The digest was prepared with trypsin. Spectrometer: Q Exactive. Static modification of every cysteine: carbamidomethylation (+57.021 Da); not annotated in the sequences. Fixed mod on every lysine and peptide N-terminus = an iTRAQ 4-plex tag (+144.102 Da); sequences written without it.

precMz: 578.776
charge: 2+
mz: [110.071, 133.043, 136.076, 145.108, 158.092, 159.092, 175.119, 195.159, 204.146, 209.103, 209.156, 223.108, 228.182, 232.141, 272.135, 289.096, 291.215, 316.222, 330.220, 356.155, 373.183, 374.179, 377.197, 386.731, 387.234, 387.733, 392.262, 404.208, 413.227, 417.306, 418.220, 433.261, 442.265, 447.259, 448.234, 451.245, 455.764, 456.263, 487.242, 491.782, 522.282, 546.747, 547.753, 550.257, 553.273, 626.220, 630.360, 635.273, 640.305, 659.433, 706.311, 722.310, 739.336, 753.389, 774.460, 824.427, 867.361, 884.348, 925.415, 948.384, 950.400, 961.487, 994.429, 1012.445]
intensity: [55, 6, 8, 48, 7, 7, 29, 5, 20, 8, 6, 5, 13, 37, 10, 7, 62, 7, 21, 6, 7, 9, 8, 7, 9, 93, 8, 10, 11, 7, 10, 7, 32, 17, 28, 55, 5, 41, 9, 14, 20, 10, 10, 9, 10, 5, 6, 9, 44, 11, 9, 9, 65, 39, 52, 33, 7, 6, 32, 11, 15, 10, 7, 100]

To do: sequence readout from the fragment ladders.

Precursor m/z 578.776 at 2+ works out to 1155.537 Da neutral mass.

y ladder (C-terminus first), start = water + proton (19.018):
y1 291.215: +272.197 = K(+144.10)
y2 451.245: +160.030 = C(+57.02)
y3 522.282: +71.037 = A
y5 739.336: +217.054 = possibly C(+57.02) + G
y6 925.415: +186.079 = W
The gap from the last y ion to the whole peptide (MH+) is 231.13, which corresponds to S with the terminal +144.10

b series read N-terminus first; origin at a proton (1.007):
b1 232.141: +231.134 = S with the terminal +144.10
b2 418.220: +186.079 = W
b4 635.273: +217.053 = possibly C(+57.02) + G
b5 706.311: +71.038 = A
Subtracting water and the last b ion from MH+: 432.22 = possibly C(+57.02) + K(+144.10)

These singly charged ions give only part of the sequence: SW{217.053}ACK.

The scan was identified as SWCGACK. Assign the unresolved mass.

The gap of 217.053 is C[Carbamidomethyl]G, calculated 217.052.
Peptide mass: 1155.541 Da (calculated).

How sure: fairly high
Assigned peaks: 291.215 (y(1)); 451.245 (y(2)); 522.282 (y(3)); 739.336 (y(5)); 925.415 (y(6)); 232.141 (b(1)); 418.220 (b(2)); 635.273 (b(4)); 706.311 (b(5)); 722.310 (y(5)-NH3); 204.146 (a(1)); 550.257 (a(3)); 289.096 (CGA internal); 133.043 (C(cam) immonium); 159.092 (W immonium); 145.108 (whole tag)